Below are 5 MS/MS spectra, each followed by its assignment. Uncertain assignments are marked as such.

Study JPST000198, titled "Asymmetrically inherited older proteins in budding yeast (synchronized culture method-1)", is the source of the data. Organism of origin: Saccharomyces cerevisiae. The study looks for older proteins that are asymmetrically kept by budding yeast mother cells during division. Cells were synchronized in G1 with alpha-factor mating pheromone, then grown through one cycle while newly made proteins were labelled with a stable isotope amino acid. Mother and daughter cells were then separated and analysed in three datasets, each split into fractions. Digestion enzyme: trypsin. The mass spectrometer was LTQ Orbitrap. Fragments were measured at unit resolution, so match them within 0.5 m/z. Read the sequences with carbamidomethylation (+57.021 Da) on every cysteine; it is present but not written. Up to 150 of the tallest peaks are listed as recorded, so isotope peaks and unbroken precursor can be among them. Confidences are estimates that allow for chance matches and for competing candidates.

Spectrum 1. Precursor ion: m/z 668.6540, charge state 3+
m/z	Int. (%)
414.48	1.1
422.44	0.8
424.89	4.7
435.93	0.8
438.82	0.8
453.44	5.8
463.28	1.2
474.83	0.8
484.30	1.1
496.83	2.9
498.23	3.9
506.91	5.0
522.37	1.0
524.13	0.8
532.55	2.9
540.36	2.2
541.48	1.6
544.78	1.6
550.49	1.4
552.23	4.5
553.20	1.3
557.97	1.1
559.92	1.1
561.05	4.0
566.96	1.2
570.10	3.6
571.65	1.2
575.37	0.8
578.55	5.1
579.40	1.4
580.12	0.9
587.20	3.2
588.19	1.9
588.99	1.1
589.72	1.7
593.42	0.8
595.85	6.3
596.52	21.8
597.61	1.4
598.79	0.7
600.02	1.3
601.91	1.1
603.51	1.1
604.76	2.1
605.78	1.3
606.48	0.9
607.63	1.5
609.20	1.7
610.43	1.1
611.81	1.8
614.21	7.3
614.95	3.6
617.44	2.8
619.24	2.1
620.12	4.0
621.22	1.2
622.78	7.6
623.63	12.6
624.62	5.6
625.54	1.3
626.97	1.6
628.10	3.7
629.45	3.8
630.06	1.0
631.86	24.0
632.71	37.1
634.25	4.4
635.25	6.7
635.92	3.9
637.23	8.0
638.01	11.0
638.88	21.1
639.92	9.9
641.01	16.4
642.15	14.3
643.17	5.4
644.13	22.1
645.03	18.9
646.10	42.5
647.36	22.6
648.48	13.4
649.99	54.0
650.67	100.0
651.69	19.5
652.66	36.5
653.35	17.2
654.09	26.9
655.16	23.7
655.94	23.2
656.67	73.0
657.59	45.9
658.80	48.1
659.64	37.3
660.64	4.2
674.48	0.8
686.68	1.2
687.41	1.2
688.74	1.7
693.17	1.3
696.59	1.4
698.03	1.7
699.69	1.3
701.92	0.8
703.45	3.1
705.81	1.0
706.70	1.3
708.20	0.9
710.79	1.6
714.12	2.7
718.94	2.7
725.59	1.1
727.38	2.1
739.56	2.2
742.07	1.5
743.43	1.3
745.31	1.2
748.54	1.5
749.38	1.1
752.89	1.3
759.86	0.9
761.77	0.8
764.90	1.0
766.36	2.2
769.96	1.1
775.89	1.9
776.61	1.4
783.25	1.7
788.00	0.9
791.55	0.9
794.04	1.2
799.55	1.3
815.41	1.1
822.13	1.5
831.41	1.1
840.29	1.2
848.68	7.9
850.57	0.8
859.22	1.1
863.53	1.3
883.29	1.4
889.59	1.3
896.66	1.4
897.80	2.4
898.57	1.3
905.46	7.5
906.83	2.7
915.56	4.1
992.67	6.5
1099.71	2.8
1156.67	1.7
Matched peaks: y8+ at 905.46 | y9++ at 496.83 | y10++ at 540.36 | y12++ at 654.09 | b10++ at 506.91
Candidate: AHNVSTSNNSSGPDNDLIR[Label:13C(6)]
Confidence: good, 85%
Also possible: something else - speculative, 15%
Molecular formula: C73[13C]6H128N28O33

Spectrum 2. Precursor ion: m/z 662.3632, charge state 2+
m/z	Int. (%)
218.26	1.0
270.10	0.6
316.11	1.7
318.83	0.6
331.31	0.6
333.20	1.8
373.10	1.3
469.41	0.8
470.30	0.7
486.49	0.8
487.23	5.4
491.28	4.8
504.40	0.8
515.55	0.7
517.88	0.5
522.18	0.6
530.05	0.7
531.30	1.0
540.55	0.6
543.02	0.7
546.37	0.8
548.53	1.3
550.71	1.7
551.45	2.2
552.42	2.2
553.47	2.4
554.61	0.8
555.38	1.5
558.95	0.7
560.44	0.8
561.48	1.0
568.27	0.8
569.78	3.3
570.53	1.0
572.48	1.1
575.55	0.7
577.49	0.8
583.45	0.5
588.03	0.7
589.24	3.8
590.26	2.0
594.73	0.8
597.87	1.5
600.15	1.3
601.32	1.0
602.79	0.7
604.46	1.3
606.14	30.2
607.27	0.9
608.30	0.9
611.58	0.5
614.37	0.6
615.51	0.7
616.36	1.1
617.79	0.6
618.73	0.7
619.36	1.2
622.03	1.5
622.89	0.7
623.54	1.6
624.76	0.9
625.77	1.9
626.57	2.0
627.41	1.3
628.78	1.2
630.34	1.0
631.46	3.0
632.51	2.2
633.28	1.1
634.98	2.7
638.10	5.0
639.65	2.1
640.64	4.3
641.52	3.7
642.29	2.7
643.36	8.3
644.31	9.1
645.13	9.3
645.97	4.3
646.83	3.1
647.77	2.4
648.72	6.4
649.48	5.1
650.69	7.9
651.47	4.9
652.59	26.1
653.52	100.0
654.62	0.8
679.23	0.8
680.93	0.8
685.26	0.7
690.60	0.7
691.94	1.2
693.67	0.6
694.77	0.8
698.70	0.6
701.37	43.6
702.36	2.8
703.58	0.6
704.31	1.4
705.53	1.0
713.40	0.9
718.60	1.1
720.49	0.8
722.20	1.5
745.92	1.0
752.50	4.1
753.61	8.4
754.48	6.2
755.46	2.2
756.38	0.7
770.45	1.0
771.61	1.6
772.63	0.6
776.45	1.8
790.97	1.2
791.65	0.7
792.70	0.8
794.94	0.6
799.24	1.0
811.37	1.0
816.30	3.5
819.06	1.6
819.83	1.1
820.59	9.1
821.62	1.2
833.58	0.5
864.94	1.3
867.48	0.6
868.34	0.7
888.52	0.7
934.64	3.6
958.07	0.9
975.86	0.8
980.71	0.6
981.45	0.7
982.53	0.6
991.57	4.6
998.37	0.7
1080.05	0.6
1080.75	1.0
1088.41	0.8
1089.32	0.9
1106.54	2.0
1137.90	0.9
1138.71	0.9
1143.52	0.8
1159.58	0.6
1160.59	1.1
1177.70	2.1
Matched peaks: y7+ at 820.59 | y8+ at 934.64 | y9+ at 991.57 | y11-H2O+ at 1177.70 | b5-NH3+ at 487.23 | p-H2O++ at 653.52 | y7+ 13C at 821.62
Candidate: QGFGNLPICIAK[Label:13C(6)]
Confidence: tentative, 55%
Also possible: something else - tentative, 45%

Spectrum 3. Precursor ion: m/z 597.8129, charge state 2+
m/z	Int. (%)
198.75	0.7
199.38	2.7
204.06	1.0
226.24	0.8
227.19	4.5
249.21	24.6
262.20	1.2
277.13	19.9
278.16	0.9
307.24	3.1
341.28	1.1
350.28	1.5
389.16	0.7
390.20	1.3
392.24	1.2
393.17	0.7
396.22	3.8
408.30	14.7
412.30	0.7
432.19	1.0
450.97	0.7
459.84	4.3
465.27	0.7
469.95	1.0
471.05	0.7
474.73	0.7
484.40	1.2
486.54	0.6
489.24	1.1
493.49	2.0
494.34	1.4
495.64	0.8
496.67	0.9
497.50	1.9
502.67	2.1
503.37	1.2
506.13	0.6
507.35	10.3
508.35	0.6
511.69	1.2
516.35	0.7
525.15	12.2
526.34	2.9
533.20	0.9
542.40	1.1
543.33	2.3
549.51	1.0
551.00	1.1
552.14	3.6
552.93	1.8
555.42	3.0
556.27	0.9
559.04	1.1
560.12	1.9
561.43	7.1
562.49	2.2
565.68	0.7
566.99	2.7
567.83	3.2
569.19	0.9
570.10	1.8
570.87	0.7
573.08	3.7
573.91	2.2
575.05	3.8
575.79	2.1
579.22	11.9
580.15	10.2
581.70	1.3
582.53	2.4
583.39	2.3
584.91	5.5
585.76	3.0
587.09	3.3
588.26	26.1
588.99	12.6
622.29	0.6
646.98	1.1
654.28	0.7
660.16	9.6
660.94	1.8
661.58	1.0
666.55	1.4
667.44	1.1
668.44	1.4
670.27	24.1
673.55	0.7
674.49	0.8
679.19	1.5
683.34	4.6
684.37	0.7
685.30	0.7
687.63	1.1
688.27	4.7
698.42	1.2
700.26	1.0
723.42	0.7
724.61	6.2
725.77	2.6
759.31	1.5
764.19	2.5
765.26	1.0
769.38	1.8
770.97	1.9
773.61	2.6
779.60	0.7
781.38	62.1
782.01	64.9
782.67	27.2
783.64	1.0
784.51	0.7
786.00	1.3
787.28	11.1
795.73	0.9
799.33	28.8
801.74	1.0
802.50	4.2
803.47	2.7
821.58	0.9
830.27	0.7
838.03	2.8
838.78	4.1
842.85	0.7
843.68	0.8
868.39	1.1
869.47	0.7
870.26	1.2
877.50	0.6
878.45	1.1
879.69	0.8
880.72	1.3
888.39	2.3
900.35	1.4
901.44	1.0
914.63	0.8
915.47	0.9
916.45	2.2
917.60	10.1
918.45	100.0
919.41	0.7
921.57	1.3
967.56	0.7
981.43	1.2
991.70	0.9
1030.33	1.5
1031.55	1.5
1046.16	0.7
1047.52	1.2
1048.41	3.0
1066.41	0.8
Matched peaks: y7+ at 918.45 | y7++ at 459.84 | b2+ at 277.13 | b6+ at 781.38 | y3-H2O+ at 396.22 | y6-H2O+ at 787.28 | y8-H2O++ at 507.35 | a2+ at 249.21 | p-H2O++ at 588.99 | y7+ 13C at 919.41
Candidate: YILEYVTCK[Label:13C(6)]
Confidence: tentative, 45%
Also possible: YIDDANVTRK - speculative, 5%; something else - tentative, 50%

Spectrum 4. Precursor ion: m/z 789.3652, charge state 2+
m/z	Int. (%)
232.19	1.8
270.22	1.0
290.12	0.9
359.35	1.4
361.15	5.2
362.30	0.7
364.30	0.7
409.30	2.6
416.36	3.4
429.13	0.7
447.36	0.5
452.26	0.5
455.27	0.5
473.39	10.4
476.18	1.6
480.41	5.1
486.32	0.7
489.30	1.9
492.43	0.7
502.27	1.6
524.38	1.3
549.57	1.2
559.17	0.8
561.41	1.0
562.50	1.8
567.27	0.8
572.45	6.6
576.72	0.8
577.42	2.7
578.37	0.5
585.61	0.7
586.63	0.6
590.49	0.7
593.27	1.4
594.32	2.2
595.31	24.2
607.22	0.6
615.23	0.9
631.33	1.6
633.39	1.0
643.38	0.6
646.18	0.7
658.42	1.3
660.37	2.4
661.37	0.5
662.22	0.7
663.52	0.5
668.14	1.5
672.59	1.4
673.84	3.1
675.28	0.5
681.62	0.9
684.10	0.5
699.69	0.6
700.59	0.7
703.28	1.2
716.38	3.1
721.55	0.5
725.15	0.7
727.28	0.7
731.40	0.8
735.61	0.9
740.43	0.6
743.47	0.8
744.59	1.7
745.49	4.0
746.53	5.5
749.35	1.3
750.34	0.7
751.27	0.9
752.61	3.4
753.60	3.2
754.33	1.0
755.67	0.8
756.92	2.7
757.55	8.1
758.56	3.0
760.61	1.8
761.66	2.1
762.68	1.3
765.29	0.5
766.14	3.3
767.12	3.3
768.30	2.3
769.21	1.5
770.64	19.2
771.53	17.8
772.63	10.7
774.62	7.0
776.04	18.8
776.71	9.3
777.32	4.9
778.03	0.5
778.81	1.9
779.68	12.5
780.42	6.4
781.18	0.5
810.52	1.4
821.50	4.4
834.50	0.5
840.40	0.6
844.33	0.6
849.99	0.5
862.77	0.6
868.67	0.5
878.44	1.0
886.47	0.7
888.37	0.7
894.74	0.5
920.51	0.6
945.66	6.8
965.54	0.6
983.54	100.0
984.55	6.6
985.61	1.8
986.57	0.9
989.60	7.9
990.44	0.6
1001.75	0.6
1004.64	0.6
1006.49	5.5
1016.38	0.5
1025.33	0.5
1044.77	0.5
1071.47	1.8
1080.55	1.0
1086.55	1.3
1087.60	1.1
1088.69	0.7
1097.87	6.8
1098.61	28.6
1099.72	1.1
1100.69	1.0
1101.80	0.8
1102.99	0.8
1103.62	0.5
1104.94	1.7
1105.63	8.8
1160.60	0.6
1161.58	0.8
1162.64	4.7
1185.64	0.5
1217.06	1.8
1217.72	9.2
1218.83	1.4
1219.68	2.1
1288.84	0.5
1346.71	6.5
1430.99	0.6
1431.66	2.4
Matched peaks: y10+ at 989.60 | y12+ at 1217.72 | y13+ at 1346.71 | y13++ at 673.84 | b3+ at 361.15 | y8-H2O+ at 745.49 | y8-NH3+ at 746.53 | b9-NH3+ at 983.54 | p-H2O++ at 780.42 | b3+ 13C at 362.30 | b9-NH3+ 13C at 984.55 | y10+ 13C at 990.44 | y12+ 13C at 1218.83
Candidate: ACELDPEGQVGGPDK[Label:13C(6)]
Confidence: tentative, 50%
Also possible: something else - tentative, 50%

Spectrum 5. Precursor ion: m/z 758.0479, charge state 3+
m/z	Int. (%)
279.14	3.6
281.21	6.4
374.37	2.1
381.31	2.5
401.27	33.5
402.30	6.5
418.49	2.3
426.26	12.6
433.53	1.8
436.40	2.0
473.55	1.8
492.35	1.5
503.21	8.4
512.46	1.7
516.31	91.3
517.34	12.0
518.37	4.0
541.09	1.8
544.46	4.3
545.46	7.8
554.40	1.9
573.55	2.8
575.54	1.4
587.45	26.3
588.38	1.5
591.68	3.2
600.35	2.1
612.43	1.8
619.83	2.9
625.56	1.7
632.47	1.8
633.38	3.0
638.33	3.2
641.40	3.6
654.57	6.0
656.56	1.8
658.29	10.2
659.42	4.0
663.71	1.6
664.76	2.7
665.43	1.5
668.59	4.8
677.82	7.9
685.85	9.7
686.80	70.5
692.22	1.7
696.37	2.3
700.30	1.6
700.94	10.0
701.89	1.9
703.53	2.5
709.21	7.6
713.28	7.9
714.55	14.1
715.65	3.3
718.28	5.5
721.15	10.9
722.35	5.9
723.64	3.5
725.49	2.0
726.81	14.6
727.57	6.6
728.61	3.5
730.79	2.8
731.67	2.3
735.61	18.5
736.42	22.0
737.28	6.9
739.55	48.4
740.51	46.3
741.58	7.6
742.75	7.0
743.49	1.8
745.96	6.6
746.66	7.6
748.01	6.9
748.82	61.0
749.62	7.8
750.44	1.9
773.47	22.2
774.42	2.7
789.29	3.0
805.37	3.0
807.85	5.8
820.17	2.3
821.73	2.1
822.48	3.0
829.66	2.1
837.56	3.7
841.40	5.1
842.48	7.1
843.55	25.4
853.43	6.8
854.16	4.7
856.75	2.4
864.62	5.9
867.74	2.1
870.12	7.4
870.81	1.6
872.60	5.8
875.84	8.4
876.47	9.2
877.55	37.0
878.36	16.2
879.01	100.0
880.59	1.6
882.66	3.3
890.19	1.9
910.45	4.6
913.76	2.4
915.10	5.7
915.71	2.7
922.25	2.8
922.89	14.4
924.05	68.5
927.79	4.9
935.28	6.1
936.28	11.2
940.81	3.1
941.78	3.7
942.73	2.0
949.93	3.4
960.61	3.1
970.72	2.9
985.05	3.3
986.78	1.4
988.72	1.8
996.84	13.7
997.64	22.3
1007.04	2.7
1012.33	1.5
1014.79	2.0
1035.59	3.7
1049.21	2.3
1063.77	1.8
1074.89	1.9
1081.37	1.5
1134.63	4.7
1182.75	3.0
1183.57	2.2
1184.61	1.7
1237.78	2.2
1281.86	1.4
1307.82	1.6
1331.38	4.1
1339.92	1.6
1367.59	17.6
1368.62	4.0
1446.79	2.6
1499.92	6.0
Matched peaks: none made
Candidate: no peptide assigned